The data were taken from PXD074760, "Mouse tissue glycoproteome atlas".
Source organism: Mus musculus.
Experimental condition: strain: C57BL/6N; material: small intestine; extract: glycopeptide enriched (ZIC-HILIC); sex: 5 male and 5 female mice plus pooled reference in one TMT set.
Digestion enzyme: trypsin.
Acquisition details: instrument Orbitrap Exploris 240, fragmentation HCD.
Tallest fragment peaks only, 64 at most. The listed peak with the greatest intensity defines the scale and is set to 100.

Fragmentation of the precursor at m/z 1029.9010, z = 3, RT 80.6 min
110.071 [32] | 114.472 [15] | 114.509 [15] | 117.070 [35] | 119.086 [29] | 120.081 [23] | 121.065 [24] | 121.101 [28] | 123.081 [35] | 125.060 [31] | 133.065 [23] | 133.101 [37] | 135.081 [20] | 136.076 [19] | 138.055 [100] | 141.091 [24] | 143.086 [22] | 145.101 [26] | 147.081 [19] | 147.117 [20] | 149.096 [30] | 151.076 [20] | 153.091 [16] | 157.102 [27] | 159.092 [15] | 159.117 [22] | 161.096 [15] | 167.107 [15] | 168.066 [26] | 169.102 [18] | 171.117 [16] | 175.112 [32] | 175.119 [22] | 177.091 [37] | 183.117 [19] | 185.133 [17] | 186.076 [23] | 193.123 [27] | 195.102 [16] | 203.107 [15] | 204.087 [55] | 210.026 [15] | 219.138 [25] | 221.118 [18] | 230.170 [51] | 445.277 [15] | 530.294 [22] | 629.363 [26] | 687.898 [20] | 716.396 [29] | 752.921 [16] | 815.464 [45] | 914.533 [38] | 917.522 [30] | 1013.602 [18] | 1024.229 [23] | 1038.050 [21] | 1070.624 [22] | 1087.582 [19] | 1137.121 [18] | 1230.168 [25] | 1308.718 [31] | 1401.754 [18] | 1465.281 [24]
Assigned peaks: {"imm F": 120.081, "imm W": 159.092, "y_1": 175.119, "tag ion": 230.170, "a_2": 445.277, "b_3": 530.294, "b_4": 629.363, "y_12++": 687.898, "b_5": 716.396, "b_6": 815.464, "b_7": 914.533, "y_8": 917.522, "b_8": 1013.602, "parent-NH3+++": 1024.229, "y_20++": 1038.050, "b_9": 1070.624, "y_21++": 1087.582, "y_22++": 1137.121, "y_24++": 1230.168}
Interpretation: [+229.1629]-GWGVSVVVGVAASGEEISTRPFQLVTGR [fairly confident]
PTMs: a TMT 6/10/11-plex tag on the N-terminus
Formula: C135[13C]4H224N37[15N]O41
Calculated monoisotopic mass: 3086.6716 Da
Error: +3.1 ppm
Matched intensity: 30%
Backbone bonds with an ion: 10 of 27
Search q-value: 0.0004
Measured neutral mass: 3086.681 Da
Order not shown by the fragments: G1-G3, V10-E16, I17-R20, P21-G27